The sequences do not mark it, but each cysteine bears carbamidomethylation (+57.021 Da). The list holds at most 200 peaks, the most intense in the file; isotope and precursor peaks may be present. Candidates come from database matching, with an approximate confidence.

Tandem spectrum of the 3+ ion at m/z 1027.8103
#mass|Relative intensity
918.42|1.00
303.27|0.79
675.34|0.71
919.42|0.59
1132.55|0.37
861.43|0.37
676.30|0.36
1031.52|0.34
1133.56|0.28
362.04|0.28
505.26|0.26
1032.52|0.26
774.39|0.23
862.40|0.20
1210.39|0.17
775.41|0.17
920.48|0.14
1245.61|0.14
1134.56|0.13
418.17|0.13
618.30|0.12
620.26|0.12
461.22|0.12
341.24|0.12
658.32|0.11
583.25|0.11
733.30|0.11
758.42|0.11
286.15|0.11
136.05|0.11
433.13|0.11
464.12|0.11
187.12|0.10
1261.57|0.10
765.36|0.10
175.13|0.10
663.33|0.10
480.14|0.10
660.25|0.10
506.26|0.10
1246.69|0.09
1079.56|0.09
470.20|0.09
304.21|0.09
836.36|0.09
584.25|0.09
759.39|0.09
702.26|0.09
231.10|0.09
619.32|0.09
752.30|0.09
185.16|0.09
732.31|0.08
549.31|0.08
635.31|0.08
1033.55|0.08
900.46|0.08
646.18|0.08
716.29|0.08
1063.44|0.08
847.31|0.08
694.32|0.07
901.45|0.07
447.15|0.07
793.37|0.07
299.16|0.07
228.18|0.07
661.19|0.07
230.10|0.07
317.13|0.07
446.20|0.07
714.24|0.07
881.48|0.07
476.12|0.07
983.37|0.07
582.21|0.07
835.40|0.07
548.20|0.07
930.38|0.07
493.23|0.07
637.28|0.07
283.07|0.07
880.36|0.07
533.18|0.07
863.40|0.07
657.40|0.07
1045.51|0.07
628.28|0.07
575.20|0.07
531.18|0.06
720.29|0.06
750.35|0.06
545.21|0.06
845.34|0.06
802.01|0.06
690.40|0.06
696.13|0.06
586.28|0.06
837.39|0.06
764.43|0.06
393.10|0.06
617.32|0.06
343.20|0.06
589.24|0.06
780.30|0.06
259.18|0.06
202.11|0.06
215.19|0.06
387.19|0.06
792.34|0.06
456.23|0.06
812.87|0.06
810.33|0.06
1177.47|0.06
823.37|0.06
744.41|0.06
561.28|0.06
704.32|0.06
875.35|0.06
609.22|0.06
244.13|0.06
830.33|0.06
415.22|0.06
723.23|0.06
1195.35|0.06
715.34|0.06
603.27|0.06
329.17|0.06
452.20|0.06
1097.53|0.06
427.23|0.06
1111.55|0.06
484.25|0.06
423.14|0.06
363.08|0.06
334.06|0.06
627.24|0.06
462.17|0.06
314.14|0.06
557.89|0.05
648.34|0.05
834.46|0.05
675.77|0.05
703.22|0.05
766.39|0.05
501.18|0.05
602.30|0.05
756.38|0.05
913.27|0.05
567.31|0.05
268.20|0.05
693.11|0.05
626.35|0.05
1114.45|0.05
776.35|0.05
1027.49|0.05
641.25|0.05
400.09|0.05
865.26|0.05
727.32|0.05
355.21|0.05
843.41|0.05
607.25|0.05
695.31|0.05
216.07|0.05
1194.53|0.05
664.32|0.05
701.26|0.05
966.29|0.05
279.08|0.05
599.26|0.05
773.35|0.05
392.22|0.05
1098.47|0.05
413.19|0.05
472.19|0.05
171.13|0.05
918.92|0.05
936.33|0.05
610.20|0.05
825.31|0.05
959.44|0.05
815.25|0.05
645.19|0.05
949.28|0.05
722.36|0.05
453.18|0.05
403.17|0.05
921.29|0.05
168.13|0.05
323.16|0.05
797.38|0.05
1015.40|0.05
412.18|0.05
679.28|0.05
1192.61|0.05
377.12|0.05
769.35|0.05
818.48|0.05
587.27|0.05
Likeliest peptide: DDMVSNGYTNIFSNDYLTLGSVGISDQR
Confidence: very high, 99%
Alternatives: none
Modified residues: none
Chemical formula: C131H201N35O49S
Explained intensity: 37%
Bond coverage: 18 of 27
Precursor neutral mass: 3080.409 Da
Order not fixed by the main ion series: N6-T9, N10-I11, F12-Y16
Ion assignments:
imm(Y): 136.05
y1: 175.13
b2: 231.10
y2-NH3: 286.15
y2: 303.27
a3: 334.06
b3: 362.04
b3 M+1: 363.08
y3: 418.17
a4: 433.13
b4: 461.22
y4: 505.26
y4 M+1: 506.26
b5: 548.20
y5: 618.30
y6-NH3: 658.32
y6: 675.34
b7-NH3: 702.26
y7: 774.39
y8: 861.43
y8 M+1: 862.40
y9-H2O: 900.46
y9: 918.42
b9: 983.37
y10: 1031.52
y10 M+1: 1032.52
y11: 1132.55
y11 M+1: 1133.56
b11: 1210.39
y12: 1245.61
y12 M+1: 1246.69

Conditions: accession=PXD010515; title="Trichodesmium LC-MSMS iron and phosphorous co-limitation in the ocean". Sample source (organism): Trichodesmium erythraeum IMS101. Recorded for this sample: strain: IMS101. The proteins were cleaved with trypsin. Spectra from Orbitrap Fusion. MS2 resolution: low (0.5 m/z tolerance).